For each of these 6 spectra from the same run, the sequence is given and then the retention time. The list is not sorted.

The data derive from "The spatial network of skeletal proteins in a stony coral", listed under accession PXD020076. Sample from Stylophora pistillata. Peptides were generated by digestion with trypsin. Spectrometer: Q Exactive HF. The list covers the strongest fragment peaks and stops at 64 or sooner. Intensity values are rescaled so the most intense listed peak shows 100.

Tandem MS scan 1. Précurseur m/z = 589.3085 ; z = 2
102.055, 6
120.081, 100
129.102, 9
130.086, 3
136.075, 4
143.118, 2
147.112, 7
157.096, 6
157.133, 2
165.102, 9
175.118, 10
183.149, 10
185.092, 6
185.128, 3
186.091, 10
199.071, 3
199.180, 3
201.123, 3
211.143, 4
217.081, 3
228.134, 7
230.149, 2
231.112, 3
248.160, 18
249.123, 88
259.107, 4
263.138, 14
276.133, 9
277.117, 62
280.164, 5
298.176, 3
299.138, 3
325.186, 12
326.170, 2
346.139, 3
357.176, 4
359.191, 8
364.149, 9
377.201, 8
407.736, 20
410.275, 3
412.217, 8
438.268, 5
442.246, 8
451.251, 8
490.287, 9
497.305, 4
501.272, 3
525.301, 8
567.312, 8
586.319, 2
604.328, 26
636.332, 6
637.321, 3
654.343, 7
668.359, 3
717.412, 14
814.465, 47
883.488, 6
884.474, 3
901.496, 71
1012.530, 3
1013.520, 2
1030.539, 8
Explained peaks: 147.11 = y1+ | 248.16 = y2+ | 377.20 = y3+ | 490.29 = y4+ | 604.33 = y5+ | 717.41 = y6+ | 814.47 = y7+ | 407.74 = y7++ | 901.50 = y8+ | 451.25 = y8++ | 1030.54 = y9+ | 277.12 = b2+ | 364.15 = b3+ | 129.10 = y1-H2O+ | 130.09 = y1-NH3+ | 230.15 = y2-H2O+ | 359.19 = y3-H2O+ | 586.32 = y5-H2O+ | 883.49 = y8-H2O+ | 884.47 = y8-NH3+ | 442.25 = y8-H2O++ | 1012.53 = y9-H2O+ | 1013.52 = y9-NH3+ | 259.11 = b2-H2O+ | 346.14 = b3-H2O+ | 249.12 = a2+ | 157.10 = internal-SP-CO | 183.15 = internal-PI-CO | 185.09 = internal-SP | 199.07 = internal-Q[+0.9840]S-H2O | 211.14 = internal-PI | 217.08 = internal-Q[+0.9840]S | 228.13 = internal-IN | 280.16 = internal-SPI-H2O | 298.18 = internal-SPI | 325.19 = internal-PIN | 357.18 = internal-NIE | 412.22 = internal-SPIN | 438.27 = internal-PINI | 567.31 = internal-PINIE | 668.36 = internal-PINIET | 102.06 = immonium E | 120.08 = immonium F
Top hit: FQ[+0.9840]SPINIETK [secure]
Eluted at 70.2 min

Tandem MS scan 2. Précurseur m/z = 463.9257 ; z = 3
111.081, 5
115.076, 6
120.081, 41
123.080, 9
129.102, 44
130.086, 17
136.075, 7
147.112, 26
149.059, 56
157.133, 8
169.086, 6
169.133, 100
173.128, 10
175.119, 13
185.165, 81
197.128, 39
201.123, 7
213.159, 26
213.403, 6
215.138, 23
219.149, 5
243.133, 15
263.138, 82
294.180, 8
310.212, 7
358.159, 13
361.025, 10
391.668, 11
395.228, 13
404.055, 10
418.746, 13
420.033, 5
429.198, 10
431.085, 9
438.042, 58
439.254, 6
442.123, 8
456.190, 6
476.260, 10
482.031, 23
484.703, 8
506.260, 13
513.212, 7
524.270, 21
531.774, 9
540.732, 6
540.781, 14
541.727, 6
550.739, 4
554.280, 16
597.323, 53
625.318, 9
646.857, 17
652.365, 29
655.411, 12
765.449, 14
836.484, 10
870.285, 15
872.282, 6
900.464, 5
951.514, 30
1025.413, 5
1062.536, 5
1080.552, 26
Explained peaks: 147.11 = y1+ | 294.18 = y2+ | 395.23 = y3+ | 524.27 = y4+ | 652.37 = y5+ | 765.45 = y6+ | 836.48 = y7+ | 418.75 = y7++ | 951.51 = y8+ | 476.26 = y8++ | 1080.55 = y9+ | 540.78 = y9++ | 597.32 = y10++ | 646.86 = y11++ | 197.13 = b2+ | 310.21 = b3+ | 439.25 = b4+ | 554.28 = b5+ | 625.32 = b6+ | 129.10 = y1-H2O+ | 130.09 = y1-NH3+ | 506.26 = y4-H2O+ | 1062.54 = y9-H2O+ | 531.77 = y9-H2O++ | 169.13 = a2+ | 185.17 = internal-VL-CO | 213.16 = internal-VL | 215.14 = internal-LE-CO | 243.13 = internal-LE | 358.16 = internal-LED | 429.20 = internal-LEDA | 120.08 = immonium F
Top hit: PVLEDALKETFK [secure]
Eluted at 85.7 min

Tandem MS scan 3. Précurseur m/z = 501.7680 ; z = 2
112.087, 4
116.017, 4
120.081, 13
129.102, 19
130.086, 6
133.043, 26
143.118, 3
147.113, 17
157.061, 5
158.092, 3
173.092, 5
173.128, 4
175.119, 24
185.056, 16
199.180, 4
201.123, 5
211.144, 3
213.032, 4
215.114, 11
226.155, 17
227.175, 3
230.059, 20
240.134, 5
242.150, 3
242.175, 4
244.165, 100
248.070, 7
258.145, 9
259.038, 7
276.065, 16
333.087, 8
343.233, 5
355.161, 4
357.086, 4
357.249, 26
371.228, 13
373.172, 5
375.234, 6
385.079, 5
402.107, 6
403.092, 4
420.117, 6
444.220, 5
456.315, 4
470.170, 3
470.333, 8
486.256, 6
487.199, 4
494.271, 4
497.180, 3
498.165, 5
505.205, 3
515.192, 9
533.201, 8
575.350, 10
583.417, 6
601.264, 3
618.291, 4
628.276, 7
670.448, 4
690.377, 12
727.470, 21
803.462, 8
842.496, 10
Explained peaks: 147.11 = y1+ | 244.17 = y2+ | 357.25 = y3+ | 470.33 = y4+ | 583.42 = y5+ | 670.45 = y6+ | 727.47 = y7+ | 842.50 = y8+ | 276.07 = b2+ | 333.09 = b3+ | 420.12 = b4+ | 533.20 = b5+ | 129.10 = y1-H2O+ | 130.09 = y1-NH3+ | 226.16 = y2-H2O+ | 402.11 = b4-H2O+ | 515.19 = b5-H2O+ | 628.28 = b6-H2O+ | 133.04 = a1+ | 248.07 = a2+ | 505.21 = a5+ | 173.13 = internal-SL-CO | 199.18 = internal-LI-CO | 201.12 = internal-SL | 211.14 = internal-LP | 227.18 = internal-LI | 240.13 = internal-GSL-H2O | 258.15 = internal-GSL | 371.23 = internal-GSLI | 373.17 = internal-DGSL
Top hit: C[+57.0215]DGSLILPK [secure]
Eluted at 57.7 min

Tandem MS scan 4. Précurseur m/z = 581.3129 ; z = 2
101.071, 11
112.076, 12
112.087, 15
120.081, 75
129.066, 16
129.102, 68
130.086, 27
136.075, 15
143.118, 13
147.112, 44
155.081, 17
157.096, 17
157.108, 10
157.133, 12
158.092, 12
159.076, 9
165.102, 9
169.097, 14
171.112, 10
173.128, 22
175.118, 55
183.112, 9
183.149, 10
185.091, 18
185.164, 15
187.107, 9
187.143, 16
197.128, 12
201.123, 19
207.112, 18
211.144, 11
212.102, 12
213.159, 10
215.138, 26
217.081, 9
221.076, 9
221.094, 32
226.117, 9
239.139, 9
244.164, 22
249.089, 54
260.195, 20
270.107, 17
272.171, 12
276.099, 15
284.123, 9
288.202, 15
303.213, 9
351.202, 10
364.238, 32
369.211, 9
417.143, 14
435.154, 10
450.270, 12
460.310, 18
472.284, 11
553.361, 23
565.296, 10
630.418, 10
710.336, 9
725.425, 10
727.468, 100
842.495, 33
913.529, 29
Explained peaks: 147.11 = y1+ | 260.20 = y2+ | 460.31 = y4+ | 630.42 = y6+ | 727.47 = y7+ | 364.24 = y7++ | 842.50 = y8+ | 913.53 = y9+ | 249.09 = b2+ | 435.15 = b4+ | 129.10 = y1-H2O+ | 130.09 = y1-NH3+ | 185.09 = b2-CH4SO+ | 417.14 = b4-H2O+ | 221.09 = a2+ | 284.12 = internal-ADP | 369.21 = internal-PAVT
Top hit: M[+15.9949]TADPAVTVIK [secure]
Eluted at 50.4 min

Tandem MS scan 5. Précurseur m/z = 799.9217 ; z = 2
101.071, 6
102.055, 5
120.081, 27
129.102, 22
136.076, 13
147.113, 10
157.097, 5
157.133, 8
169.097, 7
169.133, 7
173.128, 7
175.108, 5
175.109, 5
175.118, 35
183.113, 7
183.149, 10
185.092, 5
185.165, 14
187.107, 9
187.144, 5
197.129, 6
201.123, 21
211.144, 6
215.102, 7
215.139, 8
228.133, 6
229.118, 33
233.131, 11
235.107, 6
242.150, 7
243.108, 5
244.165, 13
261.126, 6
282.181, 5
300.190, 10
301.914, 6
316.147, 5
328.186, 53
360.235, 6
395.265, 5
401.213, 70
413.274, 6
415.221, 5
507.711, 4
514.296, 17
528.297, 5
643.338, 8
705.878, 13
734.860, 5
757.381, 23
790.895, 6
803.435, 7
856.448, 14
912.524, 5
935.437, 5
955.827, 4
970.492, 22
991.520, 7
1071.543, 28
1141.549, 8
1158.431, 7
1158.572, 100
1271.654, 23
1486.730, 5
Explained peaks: 175.12 = y1+ | 401.21 = y3+ | 514.30 = y4+ | 643.34 = y5+ | 757.38 = y6+ | 856.45 = y7+ | 970.49 = y8+ | 1071.54 = y9+ | 1158.57 = y10+ | 1271.65 = y11+ | 229.12 = b2+ | 328.19 = b3+ | 528.30 = b5+ | 1141.55 = y10-NH3+ | 734.86 = y13-NH3++ | 201.12 = a2+ | 300.19 = a3+ | 183.15 = internal-IP-CO | 187.11 = internal-DV-CO | 211.14 = internal-IP | 215.10 = internal-DV | 102.06 = immonium E
Top hit: LDVISTNVNEIPER [secure]
Eluted at 73.3 min

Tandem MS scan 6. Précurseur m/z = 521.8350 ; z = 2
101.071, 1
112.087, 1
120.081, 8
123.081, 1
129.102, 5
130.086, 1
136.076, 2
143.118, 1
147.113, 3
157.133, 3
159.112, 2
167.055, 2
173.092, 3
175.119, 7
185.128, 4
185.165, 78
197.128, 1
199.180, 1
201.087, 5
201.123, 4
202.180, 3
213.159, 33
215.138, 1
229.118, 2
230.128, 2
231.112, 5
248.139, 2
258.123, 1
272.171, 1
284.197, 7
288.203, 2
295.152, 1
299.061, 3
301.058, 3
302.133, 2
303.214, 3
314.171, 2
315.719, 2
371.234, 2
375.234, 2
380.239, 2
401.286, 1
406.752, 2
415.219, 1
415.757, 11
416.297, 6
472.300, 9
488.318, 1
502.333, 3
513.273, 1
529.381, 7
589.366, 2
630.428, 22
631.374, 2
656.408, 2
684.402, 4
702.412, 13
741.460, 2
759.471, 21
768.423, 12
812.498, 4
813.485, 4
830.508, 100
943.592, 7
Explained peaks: 147.11 = y1+ | 303.21 = y2+ | 416.30 = y3+ | 529.38 = y4+ | 630.43 = y5+ | 315.72 = y5++ | 759.47 = y6+ | 380.24 = y6++ | 830.51 = y7+ | 415.76 = y7++ | 943.59 = y8+ | 472.30 = y8++ | 213.16 = b2+ | 284.20 = b3+ | 129.10 = y1-H2O+ | 130.09 = y1-NH3+ | 741.46 = y6-H2O+ | 371.23 = y6-H2O++ | 812.50 = y7-H2O+ | 813.49 = y7-NH3+ | 406.75 = y7-H2O++ | 185.17 = a2+ | 157.13 = internal-IA-CO | 173.09 = internal-AE-CO | 185.13 = internal-IA | 197.13 = internal-TI-H2O | 201.09 = internal-AE | 215.14 = internal-TI | 302.13 = internal-AET | 314.17 = internal-IAE | 415.22 = internal-IAET | 112.09 = immonium R-NH3
Top hit: VIAETIIRK [secure]
Eluted at 63.5 min